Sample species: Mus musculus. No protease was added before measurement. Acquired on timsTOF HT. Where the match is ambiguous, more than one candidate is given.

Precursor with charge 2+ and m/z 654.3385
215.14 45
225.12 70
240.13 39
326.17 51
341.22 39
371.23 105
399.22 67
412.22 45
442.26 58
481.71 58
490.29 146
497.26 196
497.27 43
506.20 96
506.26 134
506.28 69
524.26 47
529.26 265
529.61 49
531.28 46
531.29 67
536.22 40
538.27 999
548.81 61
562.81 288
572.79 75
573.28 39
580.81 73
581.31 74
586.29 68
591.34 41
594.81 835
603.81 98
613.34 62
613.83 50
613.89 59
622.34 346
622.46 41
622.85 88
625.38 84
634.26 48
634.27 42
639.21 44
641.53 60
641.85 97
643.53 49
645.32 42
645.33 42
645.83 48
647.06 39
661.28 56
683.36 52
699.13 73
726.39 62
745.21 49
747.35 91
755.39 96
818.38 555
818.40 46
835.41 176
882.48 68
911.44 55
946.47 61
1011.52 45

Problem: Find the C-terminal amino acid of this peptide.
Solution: It is threonine (T).

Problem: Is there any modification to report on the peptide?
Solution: Yes. The peptide carries the following: oxidation on M3.

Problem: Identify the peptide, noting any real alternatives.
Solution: SRM(+15.99)DQLAKELT
Assignment confidence: 99%
Close rivals: n/a

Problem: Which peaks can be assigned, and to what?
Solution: 490.29 is y4; 506.20 is b4; 634.26 is b5; 747.35 is b6; 818.38 is b7; 946.47 is b8; 538.27 is b9++; 594.81 is b10++; 215.14 is y2-H2O; 524.26 is y9-NH3++; 882.48 is b8-CH4SO; 1011.52 is b9-CH4SO; 529.26 is b9-H2O++; 586.29 is b10-NH3++; 622.34 is precursor-CH4SO++; 645.33 is precursor-H2O++; 645.83 is precursor-NH3++; 371.23 is int KEL

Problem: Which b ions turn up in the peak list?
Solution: b4, b5, b6, b7, b8, b9 and b10.

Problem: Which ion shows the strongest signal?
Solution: That's b9++ at m/z 538.27, in other words the first 9 residues (SRMDQLAKE), charge 2+.